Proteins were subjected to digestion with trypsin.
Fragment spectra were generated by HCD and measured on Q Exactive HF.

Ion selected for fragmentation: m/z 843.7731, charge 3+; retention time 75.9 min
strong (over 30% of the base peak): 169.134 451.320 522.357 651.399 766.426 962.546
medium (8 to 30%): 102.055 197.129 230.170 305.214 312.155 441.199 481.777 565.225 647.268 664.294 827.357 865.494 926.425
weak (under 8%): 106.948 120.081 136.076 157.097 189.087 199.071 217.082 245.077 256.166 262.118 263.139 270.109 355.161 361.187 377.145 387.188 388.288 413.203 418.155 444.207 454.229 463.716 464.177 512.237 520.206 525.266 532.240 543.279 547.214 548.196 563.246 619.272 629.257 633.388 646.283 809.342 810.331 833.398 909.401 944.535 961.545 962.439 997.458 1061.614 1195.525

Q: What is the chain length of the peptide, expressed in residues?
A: 21 residues.

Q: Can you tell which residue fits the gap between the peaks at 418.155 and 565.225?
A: The gap amounts to 147.070; the matching residue is phenylalanine (F) at residue mass 147.068.

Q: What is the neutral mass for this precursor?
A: In daltons, 2528.297, from (m/z − 1.00728) × 3.

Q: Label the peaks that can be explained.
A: 451.32 -> y1, 522.36 -> y2, 651.40 -> y3, 766.43 -> y4, 865.49 -> y5, 962.55 -> y6, 481.78 -> y6^2, 1061.61 -> y7, 189.09 -> b2, 418.16 -> b4, 565.23 -> b5, 664.29 -> b6, 827.36 -> b7, 926.43 -> b8, 997.46 -> b9, 633.39 -> y3-H2O, 944.54 -> y6-H2O, 547.21 -> b5-H2O, 548.20 -> b5-NH3, 646.28 -> b6-H2O, 647.27 -> b6-NH3, 809.34 -> b7-H2O, 810.33 -> b7-NH3, 909.40 -> b8-NH3, 1195.53 -> b11-H2O, 157.10 -> internal-VG, 169.13 -> internal-VP-CO, 197.13 -> internal-VP, 199.07 -> internal-SE-H2O, 217.08 -> internal-SE, 245.08 -> internal-DE, 256.17 -> internal-VGV, 262.12 -> internal-NF, 263.14 -> internal-VY, 312.16 -> internal-PVD, 361.19 -> internal-NFV, 377.15 -> internal-DNF, 387.19 -> internal-VASE, 441.20 -> internal-PVDE, 464.18 -> internal-SDNF, 512.24 -> internal-PVDEA, 102.06 -> imm. E, 120.08 -> imm. F, 136.08 -> imm. Y, 305.21 -> intact tag

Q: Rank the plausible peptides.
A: TSDNFVYVASEVGVVPVDEAK[+304.2071]
Reliability: very strong

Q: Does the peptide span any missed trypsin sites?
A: No.

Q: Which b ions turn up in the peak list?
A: b2, b4, b5, b6, b7, b8 and b9.